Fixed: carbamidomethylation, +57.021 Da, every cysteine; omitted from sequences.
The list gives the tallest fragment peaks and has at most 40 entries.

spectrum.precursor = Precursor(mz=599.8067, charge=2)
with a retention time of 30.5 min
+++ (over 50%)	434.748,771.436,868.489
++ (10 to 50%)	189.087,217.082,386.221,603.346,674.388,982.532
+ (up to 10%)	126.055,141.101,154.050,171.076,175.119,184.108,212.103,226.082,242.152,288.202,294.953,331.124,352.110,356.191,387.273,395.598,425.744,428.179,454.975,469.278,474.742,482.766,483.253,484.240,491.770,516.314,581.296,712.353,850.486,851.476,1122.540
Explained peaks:
y1 +R: 175.12
y2 +L: 288.20
y3 +V: 387.27
y4 +E: 516.31
y5 +S: 603.35
y6 +A: 674.39
y7 +P: 771.44
y7²⁺: 386.22
y8 +P: 868.49
y8²⁺: 434.75
y9 +N: 982.53
y9²⁺: 491.77
b2 +SE: 217.08
b3 +N: 331.12
b4 +P: 428.18
y8-H2O: 850.49
y8-H2O²⁺: 425.74
y9-H2O²⁺: 482.77
y9-NH3²⁺: 483.25
a2: 189.09
int(NP-CO): 184.11
int(NP): 212.10
int(PASEV): 484.24
int(PPASEV): 581.30
Likeliest peptide: SENPPASEVLR
Assignment confidence: very high
Mods: none | Molecular formula: C50H83N15O19 | Precursor error: -0.1 ppm | Organism: Homo sapiens | Stretches of unproven order: S1-E2

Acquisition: organism=Homo sapiens. Precursor fragmentation: HCD.